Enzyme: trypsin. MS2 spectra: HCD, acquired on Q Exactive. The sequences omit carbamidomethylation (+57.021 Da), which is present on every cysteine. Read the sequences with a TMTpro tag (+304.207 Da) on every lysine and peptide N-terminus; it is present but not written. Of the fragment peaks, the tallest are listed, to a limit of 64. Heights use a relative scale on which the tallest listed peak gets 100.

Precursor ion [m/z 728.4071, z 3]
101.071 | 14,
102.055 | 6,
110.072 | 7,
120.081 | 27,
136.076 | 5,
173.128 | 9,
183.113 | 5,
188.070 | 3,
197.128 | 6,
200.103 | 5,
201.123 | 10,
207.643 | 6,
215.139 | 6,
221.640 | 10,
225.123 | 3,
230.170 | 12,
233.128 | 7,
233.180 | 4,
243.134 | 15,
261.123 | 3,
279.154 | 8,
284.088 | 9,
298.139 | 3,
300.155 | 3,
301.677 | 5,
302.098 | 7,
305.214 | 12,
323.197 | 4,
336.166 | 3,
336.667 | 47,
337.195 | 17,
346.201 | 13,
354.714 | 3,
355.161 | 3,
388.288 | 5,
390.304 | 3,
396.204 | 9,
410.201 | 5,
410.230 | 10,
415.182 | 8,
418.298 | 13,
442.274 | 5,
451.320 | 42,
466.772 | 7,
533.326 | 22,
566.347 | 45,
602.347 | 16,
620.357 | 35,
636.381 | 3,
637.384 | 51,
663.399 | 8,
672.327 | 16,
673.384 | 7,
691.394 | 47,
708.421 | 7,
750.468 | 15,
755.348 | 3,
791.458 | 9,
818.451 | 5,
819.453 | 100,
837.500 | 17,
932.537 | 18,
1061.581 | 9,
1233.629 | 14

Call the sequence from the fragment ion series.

At charge 3+, a precursor m/z of 728.4071 gives a neutral mass of 2182.199 Da.

y series read C-terminus first; origin at water plus a proton (19.018):
y1 451.320: +432.302 = K(+304.21)
y2 566.347: +115.027 = D
y3 637.384: +71.037 = A
y4 750.468: +113.084 = L/I
y5 837.500: +87.032 = S
Difference between MH+ and the last y ion: 1345.71 = an unresolved gap

The b-ion series, read from the N-terminus, with a start of 1.007 (one proton):
b1 418.298: +417.291 = L/I with the terminal +304.21
b2 533.326: +115.028 = D
b3 620.357: +87.031 = S
b4 691.394: +71.037 = A
b5 819.453: +128.059 = Q
b6 932.537: +113.084 = L/I
b7 1061.581: +129.044 = E
b9 1233.629: +172.048 = a gap that fits D + G (order open)

Between the cleavages of b 1233.629 and y 837.500, by the precursor mass: 113.09 = L/I

Result: LDSAQLE[172.048]LSLADK, incomplete where a mass is shown. Any L could be I.

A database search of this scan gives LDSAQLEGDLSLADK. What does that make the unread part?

The gap of 172.048 is GD, calculated 172.048.
The peptide's calculated mass is 2182.198 Da.

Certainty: 99%
Fragment assignments: 819.453 -> b5+, 637.384 -> y3+, 691.394 -> b4+, 566.347 -> y2+, 451.320 -> y1+, 620.357 -> b3+, 533.326 -> b2+, 932.537 -> b6+, 837.500 -> y5+, 602.347 -> b3-H2O+, 750.468 -> y4+, 243.134 -> int. LE, 101.071 -> Q immonium, 1233.629 -> b9+, 418.298 -> b1+, 305.214 -> cleaved tag, 201.123 -> int. LS, 173.128 -> int. LS-CO, 791.458 -> a5+, 1061.581 -> b7+, 284.088 -> int. EGD-H2O, 663.399 -> a4+, 415.182 -> int. LEGD, 302.098 -> int. EGD, 673.384 -> b4-H2O+, 102.055 -> E immonium, 215.139 -> int. LE-CO, 200.103 -> int. AQ, 183.113 -> int. LS-H2O, 225.123 -> int. LE-H2O, 300.155 -> int. LEG, 390.304 -> a1+